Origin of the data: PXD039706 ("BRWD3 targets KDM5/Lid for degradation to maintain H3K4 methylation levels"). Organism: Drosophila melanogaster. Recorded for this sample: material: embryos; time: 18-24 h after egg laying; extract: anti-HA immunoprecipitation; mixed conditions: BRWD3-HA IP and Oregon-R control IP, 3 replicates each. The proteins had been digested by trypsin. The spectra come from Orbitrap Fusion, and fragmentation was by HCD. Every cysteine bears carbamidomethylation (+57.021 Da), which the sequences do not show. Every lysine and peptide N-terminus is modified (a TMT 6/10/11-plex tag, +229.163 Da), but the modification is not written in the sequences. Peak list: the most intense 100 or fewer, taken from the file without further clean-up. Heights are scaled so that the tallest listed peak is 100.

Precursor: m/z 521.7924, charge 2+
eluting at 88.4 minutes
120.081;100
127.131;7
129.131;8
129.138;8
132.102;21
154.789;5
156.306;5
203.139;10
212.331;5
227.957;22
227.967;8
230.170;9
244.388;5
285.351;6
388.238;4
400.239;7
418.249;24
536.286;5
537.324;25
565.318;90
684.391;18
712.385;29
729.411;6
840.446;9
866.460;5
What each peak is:
132.102 y1
203.139 y2
418.249 b2
565.318 b3
712.385 b4
840.446 b5
400.239 b2-H2O
537.324 a3
684.391 a4
120.081 imm F
230.170 cleaved tag
127.131 reporter
129.131 reporter
129.138 reporter
Top candidate: TSFFQAL (0.98)
Calculated monoisotopic mass: 1041.5698 Da
Mass error: +0.4 ppm
Precursor neutral mass: 1041.570 Da
Cleavage: one end was not made by the enzyme
Stretches of unproven order: T1-S2